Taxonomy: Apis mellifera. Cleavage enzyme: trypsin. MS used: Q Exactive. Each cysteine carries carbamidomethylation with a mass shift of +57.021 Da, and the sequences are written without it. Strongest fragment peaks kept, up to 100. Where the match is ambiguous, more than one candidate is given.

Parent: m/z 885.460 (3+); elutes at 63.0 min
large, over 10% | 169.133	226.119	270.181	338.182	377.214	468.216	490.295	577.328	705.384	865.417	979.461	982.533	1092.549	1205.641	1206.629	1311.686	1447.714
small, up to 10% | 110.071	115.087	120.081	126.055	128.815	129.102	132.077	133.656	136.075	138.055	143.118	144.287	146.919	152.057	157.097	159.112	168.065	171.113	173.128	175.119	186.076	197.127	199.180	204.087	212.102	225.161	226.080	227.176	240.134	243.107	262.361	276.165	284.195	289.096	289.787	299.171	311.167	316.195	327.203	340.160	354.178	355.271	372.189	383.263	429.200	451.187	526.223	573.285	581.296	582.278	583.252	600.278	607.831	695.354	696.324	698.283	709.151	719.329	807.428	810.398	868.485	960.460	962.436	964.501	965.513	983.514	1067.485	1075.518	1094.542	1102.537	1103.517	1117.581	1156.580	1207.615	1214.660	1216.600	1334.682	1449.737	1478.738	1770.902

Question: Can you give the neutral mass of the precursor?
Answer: 2653.358 Da [(m/z − 1.00728) × 3].

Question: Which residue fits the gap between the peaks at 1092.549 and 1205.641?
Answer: The spacing comes out at 113.092. That corresponds to leucine or isoleucine (L/I), residue mass 113.084.

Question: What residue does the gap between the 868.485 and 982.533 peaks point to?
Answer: Gap of 114.048 observed, consistent with residue mass 114.043 for asparagine (N).

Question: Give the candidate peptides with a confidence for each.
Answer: {"VGIIGGSGLNNPQNQILNCQSITTR": "99%"}

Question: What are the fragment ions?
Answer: [(129.102, "a2"), (143.118, "GI-CO internal"), (157.097, "b2"), (171.113, "GI internal"), (175.119, "y1"), (199.180, "II-CO internal"), (212.102, "NP internal"), (226.119, "PQ internal"), (227.176, "II internal"), (243.107, "QN internal"), (270.181, "b3"), (276.165, "y2"), (284.195, "GII internal"), (289.096, "CQ internal"), (340.160, "NPQ internal"), (355.271, "a4"), (372.189, "SGLN internal"), (377.214, "y3"), (383.263, "b4"), (468.216, "PQNQ internal"), (490.295, "y4"), (577.328, "y5"), (705.384, "y6"), (865.417, "y7"), (868.485, "b10"), (962.436, "y8-NH3"), (965.513, "b11-NH3"), (979.461, "y8"), (982.533, "b11"), (1075.518, "y9-NH3"), (1092.549, "y9"), (1205.641, "y10"), (1447.714, "y12"), (1449.737, "b15")]

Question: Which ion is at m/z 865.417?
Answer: m/z 865.417 corresponds to y7, i.e. the last 7 residues (CQSITTR), charge 1+.

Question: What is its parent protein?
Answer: S-methyl-5'-thioadenosine phosphorylase (LOC552740, A0A7M7R9L1), residues 8 to 32.

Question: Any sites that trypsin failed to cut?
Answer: Count: 0.